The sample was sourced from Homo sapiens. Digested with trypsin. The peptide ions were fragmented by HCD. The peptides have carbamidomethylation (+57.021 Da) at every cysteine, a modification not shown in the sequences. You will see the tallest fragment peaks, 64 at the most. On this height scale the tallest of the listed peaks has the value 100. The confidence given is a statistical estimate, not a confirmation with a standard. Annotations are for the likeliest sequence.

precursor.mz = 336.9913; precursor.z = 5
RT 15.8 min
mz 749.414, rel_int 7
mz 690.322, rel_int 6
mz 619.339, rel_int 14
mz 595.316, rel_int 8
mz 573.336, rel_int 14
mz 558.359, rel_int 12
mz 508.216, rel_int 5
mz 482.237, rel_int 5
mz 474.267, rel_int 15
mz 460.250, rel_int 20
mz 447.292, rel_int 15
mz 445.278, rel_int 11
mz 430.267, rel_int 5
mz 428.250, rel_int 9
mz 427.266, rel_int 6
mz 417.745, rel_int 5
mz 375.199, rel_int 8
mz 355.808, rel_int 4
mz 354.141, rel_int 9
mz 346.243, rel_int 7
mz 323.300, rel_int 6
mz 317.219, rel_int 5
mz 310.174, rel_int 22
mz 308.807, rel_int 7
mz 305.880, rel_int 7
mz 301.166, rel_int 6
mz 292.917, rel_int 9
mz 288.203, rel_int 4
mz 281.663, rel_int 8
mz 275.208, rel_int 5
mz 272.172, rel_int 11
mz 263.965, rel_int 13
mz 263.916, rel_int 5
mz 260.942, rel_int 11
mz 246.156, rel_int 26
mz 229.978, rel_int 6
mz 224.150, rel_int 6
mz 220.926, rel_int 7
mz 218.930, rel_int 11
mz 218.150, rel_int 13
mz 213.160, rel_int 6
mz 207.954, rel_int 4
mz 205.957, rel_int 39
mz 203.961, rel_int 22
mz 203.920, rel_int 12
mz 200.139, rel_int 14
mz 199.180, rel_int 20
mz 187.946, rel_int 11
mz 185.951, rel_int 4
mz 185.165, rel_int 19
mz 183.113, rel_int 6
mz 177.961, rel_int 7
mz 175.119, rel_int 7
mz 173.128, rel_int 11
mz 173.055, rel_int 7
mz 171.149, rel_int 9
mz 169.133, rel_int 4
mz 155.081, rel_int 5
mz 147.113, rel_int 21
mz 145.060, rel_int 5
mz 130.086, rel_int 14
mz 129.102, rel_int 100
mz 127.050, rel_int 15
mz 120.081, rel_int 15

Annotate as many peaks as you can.
147.11 y1 | 275.21 y2 | 346.24 y3 | 447.29 y4 | 224.15 y4++ | 281.66 y5++ | 619.34 y6 | 310.17 y6++ | 595.32 b5 | 375.20 b7++ | 129.10 y1-H2O | 130.09 y1-NH3 | 430.27 y4-NH3 | 301.17 y6-H2O++

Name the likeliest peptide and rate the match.
IKSEHPGLSIGDTAKK
Posterior probability: 99%

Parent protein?
High mobility group protein B2 (HMGB2, P26583), residues 113 to 128.

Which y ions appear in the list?
y1, y2, y3, y4, y5 and y6.